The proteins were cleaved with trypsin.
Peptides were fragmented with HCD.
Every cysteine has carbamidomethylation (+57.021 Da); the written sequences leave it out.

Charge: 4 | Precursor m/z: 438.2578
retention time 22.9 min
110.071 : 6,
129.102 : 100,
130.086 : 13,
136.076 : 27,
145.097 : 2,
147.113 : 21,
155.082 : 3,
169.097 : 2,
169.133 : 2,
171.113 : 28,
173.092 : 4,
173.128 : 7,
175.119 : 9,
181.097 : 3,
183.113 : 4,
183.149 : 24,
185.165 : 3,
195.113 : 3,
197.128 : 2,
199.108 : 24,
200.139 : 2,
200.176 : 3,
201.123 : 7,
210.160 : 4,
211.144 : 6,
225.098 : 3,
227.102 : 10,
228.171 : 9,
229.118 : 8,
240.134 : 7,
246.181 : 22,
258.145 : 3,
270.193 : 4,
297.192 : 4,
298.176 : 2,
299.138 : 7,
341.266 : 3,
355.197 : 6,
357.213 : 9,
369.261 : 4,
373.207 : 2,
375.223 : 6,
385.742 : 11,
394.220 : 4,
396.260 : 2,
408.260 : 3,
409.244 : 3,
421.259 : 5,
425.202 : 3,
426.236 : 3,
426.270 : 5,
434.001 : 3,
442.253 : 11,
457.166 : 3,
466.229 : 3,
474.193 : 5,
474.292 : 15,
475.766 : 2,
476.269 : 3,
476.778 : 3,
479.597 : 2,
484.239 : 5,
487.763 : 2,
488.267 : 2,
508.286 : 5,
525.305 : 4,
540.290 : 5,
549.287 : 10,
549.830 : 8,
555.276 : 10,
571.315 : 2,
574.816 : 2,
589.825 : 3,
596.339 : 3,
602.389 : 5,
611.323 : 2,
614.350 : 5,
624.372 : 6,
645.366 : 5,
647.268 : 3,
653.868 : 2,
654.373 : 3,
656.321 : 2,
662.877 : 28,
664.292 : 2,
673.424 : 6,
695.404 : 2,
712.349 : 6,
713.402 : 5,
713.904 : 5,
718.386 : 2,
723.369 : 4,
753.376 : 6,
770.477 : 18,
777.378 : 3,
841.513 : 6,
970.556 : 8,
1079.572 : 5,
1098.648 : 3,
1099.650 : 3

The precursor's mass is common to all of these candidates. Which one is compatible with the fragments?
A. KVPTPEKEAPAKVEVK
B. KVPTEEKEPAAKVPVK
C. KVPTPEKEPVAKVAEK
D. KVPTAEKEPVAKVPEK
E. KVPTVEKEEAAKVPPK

Pick A, KVPTPEKEAPAKVEVK.

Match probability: 99%
Explained peaks:
mz,ion
129.102,y1-H2O
130.086,y1-NH3
147.113,y1
200.176,a2
210.160,b2-H2O
211.144,b2-NH3
228.171,b2
240.134,internal-APA
246.181,y2
297.192,internal-PAK
298.176,internal-VPT
355.197,internal-PEK
357.213,y3-H2O
375.223,y3
385.742,y7^2
396.260,internal-PAKV
408.260,b4-H2O
409.244,b4-NH3
421.259,y8^2
425.202,internal-PTPE
426.236,internal-KEAP
426.270,b4
434.001,precursor-NH3^4
442.253,y12^3
474.292,y4
476.778,y9-H2O^2
484.239,internal-PEKE
508.286,y14^3
525.305,internal-PAKVE
549.830,y10^2
555.276,internal-PEKEA
574.816,b11^2
602.389,y5
614.350,y11^2
624.372,internal-PAKVEV
653.868,y12-H2O^2
654.373,y12-H2O^2+i
662.877,y12^2
673.424,y6
713.402,y13^2
713.904,y13^2+i
770.477,y7
841.513,y8
970.556,y9
1098.648,y10
1099.650,y10+i